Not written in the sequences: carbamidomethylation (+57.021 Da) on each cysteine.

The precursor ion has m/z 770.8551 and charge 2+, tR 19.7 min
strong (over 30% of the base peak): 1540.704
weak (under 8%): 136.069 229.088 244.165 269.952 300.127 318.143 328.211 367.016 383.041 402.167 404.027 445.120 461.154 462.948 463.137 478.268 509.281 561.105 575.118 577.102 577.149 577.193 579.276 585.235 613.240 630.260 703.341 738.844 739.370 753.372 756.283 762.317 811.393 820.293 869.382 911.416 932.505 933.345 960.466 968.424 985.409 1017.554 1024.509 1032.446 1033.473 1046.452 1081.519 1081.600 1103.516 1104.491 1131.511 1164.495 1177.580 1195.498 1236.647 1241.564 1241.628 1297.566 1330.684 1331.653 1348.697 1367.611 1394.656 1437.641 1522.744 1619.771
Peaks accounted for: y2 +PK (244.165); y4 +SF (478.268); y8 (911.416); y9 +I (1024.509); y10 +G (1081.519); y11 +C (1241.564); b2 +NN (229.088); b3 +A (300.127); b6 +CGI (630.260); b6-NH3 (613.240); p-CH4SO^2 (738.844); p-NH3^2 (762.317)
First choice: NNACGITNM(+15.99)ASFPK
Confidence: strong, 90%
Other possibilities: none in contention
Precursor error: +9.5 ppm
Bond coverage: 7 of 13
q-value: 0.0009
Protein match: Cathepsin K (Ctsk, P55097)
Residues: 315-328
Observed mass: 1539.696 Da

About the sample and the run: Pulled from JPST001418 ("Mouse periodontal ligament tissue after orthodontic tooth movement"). The sample was obtained from Mus musculus. Experimental condition: strain: C57BL/6J; material: periodontal ligament, mesial side (compression); treatment: orthodontic tooth movement (Ni-Ti coil spring, 25 gf); time: 14 days. The digesting enzyme was trypsin. Data acquired on TripleTOF 5600.